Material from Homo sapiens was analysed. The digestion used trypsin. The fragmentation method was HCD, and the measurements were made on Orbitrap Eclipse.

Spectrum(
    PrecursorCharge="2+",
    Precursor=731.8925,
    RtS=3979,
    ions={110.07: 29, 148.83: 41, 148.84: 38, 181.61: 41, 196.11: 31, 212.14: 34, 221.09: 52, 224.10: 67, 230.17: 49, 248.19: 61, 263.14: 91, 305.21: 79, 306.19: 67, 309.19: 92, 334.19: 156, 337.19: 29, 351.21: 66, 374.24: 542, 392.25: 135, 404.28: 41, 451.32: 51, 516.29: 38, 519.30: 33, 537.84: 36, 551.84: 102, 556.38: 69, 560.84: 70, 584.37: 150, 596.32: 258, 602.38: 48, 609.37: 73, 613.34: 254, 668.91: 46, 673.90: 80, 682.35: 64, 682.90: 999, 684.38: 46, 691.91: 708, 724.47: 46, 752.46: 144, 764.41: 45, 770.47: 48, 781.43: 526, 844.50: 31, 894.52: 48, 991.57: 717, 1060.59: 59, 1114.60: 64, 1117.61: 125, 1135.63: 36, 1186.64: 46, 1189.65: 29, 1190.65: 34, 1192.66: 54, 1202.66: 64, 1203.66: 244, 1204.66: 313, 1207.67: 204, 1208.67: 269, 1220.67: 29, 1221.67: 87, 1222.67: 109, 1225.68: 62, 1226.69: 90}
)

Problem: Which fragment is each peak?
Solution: 263.14 (y2 +PF); 516.29 (y4 +PR); 613.34 (y5 +P); 684.38 (y6 +A); 781.43 (y7 +P); 894.52 (y8 +L); 991.57 (y9 +P); 682.35 (b3 +[TMTpro]-S[Phospho]PL); 596.32 (y5-NH3); 764.41 (y7-NH3); 584.37 (b3-H3PO4); 752.46 (b5-H3PO4); 551.84 (b8-H3PO4^2); 682.90 (parent-H3PO4^2); 351.21 (internal PPR); 519.30 (internal PAPPR); 305.21 (whole tag)

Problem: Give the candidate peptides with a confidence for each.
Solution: [TMTpro]-S[Phospho]PLPAPPRPF [99%]